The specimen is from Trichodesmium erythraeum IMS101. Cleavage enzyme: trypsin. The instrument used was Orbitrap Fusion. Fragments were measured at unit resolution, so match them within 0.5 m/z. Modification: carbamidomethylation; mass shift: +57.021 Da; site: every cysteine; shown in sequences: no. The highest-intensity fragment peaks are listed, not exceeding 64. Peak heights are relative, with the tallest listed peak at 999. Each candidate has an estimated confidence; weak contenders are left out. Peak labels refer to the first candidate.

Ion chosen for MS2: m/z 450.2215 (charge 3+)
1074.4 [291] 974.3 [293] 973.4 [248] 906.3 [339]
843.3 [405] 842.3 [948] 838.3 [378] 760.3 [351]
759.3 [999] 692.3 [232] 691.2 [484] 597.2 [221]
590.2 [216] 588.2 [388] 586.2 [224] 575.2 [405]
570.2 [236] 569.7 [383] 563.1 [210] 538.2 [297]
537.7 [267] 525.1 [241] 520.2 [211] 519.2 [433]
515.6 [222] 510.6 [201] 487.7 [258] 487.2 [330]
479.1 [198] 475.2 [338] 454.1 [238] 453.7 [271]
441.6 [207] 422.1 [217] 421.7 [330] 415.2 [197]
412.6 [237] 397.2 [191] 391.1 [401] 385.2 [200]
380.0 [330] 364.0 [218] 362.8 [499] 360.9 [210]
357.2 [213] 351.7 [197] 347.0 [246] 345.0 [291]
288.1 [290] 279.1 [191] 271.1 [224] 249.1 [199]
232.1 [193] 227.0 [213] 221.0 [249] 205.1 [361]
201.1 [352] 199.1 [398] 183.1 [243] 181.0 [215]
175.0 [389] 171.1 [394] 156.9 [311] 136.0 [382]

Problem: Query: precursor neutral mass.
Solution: Applying (m/z − 1.00728) × 3 yields 1347.643 Da.

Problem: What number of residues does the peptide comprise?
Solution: Length: 11 residues.

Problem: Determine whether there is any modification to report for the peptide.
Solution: Yes, the peptide bears oxidation on M5.

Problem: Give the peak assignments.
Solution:
ion	m/z
y1	175.0
y2	288.1
y4	588.2
y5(2+)	351.7
y6	759.3
y6(2+)	380.0
y7	906.3
y7(2+)	453.7
y8(2+)	519.2
y9(2+)	569.7
y10(3+)	412.6
b5	590.2
y2-NH3	271.1
a2	183.1
a4	415.2
immonium Y	136.0
y6 iso1	760.3

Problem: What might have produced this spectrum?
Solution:
1. IPTMM(ox)GNHYLR (good)
2. IPTM(ox)MGNHYLR (speculative)

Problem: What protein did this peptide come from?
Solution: Nitroreductase domain-containing protein (Tery_4337, Q10WP5), residues 101 to 111.

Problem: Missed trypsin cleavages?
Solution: Missed cleavages: none.

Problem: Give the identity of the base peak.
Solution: m/z 759.3 is identified as y6, representing the last 6 residues (GNHYLR), charge 1+.

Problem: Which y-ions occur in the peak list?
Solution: y1, y2, y4, y5, y6, y7, y8, y9 and y10.